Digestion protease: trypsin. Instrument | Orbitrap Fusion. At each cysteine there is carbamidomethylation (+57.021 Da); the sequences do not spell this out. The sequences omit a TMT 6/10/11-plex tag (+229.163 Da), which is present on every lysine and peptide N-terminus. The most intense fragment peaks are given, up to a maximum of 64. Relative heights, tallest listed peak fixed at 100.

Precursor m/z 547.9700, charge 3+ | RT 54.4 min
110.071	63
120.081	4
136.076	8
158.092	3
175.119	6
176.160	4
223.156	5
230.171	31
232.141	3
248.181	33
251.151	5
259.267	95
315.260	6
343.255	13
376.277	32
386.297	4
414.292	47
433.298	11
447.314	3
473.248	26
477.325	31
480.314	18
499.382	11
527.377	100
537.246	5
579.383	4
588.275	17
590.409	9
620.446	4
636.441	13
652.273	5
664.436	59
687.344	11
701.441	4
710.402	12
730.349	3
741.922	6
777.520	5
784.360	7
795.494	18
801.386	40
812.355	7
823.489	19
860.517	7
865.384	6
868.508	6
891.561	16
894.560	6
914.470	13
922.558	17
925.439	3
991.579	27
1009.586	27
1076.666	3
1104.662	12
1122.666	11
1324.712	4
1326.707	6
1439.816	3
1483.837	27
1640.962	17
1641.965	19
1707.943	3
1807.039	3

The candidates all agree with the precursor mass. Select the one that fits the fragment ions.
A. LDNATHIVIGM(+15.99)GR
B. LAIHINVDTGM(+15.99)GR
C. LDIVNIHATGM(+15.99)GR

Candidate B: LAIHINVDTGM(+15.99)GR. In terms of matched b and y ions, the counts are 3 for A, 11 for B and 4 for C.

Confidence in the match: 0.99
Fragment annotation: 175.119 is y1, 232.141 is y2, 537.246 is y5, 652.273 is y6, 865.384 is y8, 343.255 is b1, 414.292 is b2, 527.377 is b3, 664.436 is b4, 777.520 is b5, 891.561 is b6, 158.092 is y1-NH3, 473.248 is y5-CH4SO, 588.275 is y6-CH4SO, 687.344 is y7-CH4SO, 801.386 is y8-CH4SO, 914.470 is y9-CH4SO, 315.260 is a1, 386.297 is a2, 499.382 is a3, 636.441 is a4, 110.071 is H immonium, 230.171 is whole tag
Probably co-isolated: HLTEIVSLM(+15.99)SDQLTK/4 at m/z 548.06, with 376.277 is y1, 477.325 is y2, 480.314 is b2, 590.409 is y3, 710.402 is b4, 823.489 is b5, 922.558 is b6, 1009.586 is b7